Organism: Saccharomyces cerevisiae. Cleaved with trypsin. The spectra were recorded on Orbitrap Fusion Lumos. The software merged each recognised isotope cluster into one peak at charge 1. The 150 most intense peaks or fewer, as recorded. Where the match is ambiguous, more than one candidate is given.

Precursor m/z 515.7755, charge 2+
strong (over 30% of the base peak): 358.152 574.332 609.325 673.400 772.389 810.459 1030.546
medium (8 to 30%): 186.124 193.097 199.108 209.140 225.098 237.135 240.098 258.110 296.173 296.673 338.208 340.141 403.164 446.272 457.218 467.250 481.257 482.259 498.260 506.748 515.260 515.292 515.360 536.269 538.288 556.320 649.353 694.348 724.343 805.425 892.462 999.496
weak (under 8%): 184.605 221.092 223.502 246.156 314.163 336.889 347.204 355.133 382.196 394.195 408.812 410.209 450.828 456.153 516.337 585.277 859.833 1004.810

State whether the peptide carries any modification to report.
None to report.

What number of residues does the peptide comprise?
Number of residues: 9.

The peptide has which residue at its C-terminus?
R, arginine.

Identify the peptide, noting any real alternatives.
GYHVQVTAR
Match confidence: near certain

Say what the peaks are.
193.097 = a2, 209.140 = internal HV-CO, 221.092 = b2, 237.135 = internal HV, 246.156 = y2, 340.141 = b3-H2O, 347.204 = y3, 358.152 = b3, 446.272 = y4, 457.218 = b4, 556.320 = y5-H2O, 574.332 = y5, 585.277 = b5, 673.400 = y6, 810.459 = y7, 1030.546 = precursor